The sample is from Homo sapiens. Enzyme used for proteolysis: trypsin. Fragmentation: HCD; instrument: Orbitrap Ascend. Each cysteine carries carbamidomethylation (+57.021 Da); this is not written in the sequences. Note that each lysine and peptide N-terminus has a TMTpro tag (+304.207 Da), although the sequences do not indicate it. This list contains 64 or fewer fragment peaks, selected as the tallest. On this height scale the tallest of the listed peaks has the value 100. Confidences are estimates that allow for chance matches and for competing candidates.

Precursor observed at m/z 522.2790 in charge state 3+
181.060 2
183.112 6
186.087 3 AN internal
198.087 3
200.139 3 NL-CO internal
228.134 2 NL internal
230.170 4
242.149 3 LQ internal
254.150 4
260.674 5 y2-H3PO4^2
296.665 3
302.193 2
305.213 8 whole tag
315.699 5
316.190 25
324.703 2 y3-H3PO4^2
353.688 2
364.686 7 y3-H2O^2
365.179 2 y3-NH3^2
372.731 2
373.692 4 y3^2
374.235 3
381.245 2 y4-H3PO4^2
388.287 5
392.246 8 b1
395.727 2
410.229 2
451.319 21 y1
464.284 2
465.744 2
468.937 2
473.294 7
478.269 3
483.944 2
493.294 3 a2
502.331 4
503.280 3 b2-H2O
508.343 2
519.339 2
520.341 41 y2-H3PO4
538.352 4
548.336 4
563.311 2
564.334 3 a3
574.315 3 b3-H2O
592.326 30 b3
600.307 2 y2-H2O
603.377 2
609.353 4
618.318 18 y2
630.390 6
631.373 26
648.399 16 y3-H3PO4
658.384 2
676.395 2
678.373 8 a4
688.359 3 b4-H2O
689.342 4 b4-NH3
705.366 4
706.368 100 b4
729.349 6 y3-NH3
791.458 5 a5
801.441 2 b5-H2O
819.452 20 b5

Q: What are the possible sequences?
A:
1. SEANLQS[+79.9663]K, probability 99%

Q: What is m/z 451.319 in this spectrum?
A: Identity of m/z 451.319: y1 - the last residue (K), charge 1+.

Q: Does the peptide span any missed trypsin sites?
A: Count: 0.